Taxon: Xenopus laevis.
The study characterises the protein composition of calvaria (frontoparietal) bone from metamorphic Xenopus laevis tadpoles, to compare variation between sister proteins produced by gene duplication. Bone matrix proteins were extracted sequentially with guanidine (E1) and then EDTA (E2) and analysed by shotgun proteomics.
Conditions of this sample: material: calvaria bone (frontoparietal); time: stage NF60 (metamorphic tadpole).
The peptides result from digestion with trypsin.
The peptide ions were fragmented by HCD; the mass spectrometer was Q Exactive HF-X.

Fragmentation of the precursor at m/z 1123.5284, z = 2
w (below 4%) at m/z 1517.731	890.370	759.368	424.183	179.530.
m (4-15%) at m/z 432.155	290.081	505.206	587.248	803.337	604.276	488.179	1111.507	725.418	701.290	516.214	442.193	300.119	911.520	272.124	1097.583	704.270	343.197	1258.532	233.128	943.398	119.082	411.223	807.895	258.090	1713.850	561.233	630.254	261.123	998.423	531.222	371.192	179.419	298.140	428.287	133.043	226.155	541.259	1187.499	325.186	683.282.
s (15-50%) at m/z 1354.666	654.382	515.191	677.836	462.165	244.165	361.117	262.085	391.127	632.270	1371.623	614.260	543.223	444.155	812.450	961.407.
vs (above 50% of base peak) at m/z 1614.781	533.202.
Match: TC[Carbamidomethyl]EAAVPYPC[Carbamidomethyl]GEVSAPEALPK - 99%
Modifications: carbamidomethylation on C2 and carbamidomethylation on C10; Monoisotopic mass: 2245.0395 Da; Mass error: +1.2 ppm; Matched intensity: 79%; Bonds covered: 14 of 20; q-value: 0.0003; Observed mass: 2245.042 Da; Residues the ladder does not order: T1-C2, P9-C10, G11-E12, P16-E17, A18-L19, P20-K21
Assigned peaks: 133.043: imm(C(cam)) | 226.155: y2-H2O | 233.128: PY-CO internal | 244.165: y2 | 258.090: PC[Carbamidomethyl] internal | 261.123: PY internal | 262.085: b2 | 272.124: EAA internal | 290.081: C[Carbamidomethyl]E internal | 298.140: APE internal | 361.117: C[Carbamidomethyl]EA internal | 371.192: EAAV internal | 391.127: b3 | 411.223: PEAL internal | 428.287: y4 | 432.155: C[Carbamidomethyl]EAA internal | 444.155: b4-H2O | 462.165: b4 | 505.206: a5 | 515.191: b5-H2O | 533.202: b5 | 543.223: PC[Carbamidomethyl]GEV internal | 604.276: a6 | 614.260: b6-H2O | 630.254: PC[Carbamidomethyl]GEVS internal | 632.270: b6 | 654.382: y6 | 677.836: y13(2+) | 704.270: PYPC[Carbamidomethyl]GE internal | 725.418: y7 | 759.368: y14(2+) | 807.895: y15(2+) | 812.450: y8 | 911.520: y9 | 1097.583: y11 | 1354.666: y13 | 1517.731: y14 | 1614.781: y15 | 1713.850: y16